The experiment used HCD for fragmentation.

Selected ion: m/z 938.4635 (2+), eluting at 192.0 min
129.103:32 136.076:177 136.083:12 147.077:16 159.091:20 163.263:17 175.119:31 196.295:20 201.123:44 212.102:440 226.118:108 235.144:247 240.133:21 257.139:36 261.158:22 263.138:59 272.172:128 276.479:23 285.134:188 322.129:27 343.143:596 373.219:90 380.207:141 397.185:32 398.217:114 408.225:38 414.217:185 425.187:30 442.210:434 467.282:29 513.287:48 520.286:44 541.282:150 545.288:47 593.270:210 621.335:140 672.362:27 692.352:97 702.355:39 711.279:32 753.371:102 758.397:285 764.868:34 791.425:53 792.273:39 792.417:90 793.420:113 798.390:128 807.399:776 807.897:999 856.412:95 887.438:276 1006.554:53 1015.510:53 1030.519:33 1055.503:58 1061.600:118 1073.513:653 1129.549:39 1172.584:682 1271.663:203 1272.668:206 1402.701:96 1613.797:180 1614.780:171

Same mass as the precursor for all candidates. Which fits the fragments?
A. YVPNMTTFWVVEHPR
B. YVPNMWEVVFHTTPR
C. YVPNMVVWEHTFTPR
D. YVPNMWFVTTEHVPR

The answer is C. The matched b and y ions number 7 for A, 9 for B, 14 for C and 7 for D.

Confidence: 99%
Peaks accounted for:
175.119 → y1+
272.172 → y2+
373.219 → y3+
520.286 → y4+
621.335 → y5+
758.397 → y6+
887.438 → y7+
1073.513 → y8+
1172.584 → y9+
1271.663 → y10+
1402.701 → y11+
1613.797 → y13+
807.399 → y13++
263.138 → b2+
1055.503 → y8-H2O+
798.390 → y13-H2O++
235.144 → a2+
212.102 → internal PN
343.143 → internal PNM
442.210 → internal VPNM
541.282 → internal PNMVV
136.076 → imm. Y
159.091 → imm. W
807.897 → y13++ iso1
1272.668 → y10+ iso1